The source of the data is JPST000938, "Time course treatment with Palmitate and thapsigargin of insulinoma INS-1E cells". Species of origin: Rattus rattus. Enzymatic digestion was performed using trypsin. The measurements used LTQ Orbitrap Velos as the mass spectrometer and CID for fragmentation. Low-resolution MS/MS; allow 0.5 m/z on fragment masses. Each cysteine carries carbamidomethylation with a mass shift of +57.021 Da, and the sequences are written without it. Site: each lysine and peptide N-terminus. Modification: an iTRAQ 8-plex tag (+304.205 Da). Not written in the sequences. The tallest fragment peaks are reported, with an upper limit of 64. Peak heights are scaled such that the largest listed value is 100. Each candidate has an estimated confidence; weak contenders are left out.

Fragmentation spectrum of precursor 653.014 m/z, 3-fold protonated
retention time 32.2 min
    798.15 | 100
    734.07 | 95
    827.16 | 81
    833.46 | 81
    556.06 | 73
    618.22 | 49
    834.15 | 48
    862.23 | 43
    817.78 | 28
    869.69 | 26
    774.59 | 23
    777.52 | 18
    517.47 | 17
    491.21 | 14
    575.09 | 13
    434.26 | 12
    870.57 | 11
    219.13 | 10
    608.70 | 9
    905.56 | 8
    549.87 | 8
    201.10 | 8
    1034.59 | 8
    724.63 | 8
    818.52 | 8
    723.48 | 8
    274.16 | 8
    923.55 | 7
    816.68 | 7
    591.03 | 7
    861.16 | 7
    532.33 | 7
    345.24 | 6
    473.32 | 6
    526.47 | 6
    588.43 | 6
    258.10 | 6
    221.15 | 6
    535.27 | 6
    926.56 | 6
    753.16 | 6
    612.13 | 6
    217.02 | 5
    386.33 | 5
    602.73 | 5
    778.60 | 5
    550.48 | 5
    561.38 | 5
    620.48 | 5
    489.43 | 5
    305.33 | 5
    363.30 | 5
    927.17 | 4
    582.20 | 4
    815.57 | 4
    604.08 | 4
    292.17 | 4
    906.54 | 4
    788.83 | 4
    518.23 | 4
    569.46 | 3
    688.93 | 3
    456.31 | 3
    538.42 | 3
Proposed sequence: ETIEQEKQAGES [confident]
Modified residues: only the fixed ones | Calculated mass: 1956.0261 Da | Explained intensity: 44% | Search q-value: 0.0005 | Measured neutral mass: 1956.020 Da
Peak identities:
m/z 798.15: b8++
m/z 734.07: b7++
m/z 833.46: b9++
m/z 862.23: b10++
m/z 777.52: b4+
m/z 491.21: y5+
m/z 434.26: b1+
m/z 905.56: b5+
m/z 1034.59: b6+
m/z 274.16: y3-H2O+
m/z 923.55: y6+
m/z 591.03: y8++
m/z 345.24: y4-H2O+
m/z 473.32: y5-H2O+
m/z 535.27: b2+
m/z 926.56: b11++
m/z 778.60: b4+ M+1
m/z 620.48: a3+
m/z 363.30: y4+
m/z 292.17: y3+